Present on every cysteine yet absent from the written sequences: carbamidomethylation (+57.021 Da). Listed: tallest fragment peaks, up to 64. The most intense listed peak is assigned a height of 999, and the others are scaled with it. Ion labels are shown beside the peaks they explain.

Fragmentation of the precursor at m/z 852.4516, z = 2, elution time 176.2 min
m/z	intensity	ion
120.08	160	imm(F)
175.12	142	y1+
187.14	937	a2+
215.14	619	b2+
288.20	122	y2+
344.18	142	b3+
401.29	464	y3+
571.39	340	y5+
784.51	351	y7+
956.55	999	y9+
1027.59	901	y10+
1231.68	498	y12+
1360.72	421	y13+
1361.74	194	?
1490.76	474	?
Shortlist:
1) TLEEGFAGDNVGILLR (near certain)
Monoisotopic mass: 1702.8890 Da; Mass error: -0.2 ppm; Intensity explained: 90%; Bond coverage: 10 of 15; Neutral mass: 1702.889 Da

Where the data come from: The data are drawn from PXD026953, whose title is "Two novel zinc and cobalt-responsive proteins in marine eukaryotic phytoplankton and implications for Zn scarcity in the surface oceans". Sample conditions: organism: Thalassiosira pseudonana; strain: CCMP1335; material: whole cells; treatment: zinc added (no cobalt); time: log phase; medium: EDTA-buffered trace metal seawater medium. Proteolysis: trypsin. Acquisition instrument: Q Exactive.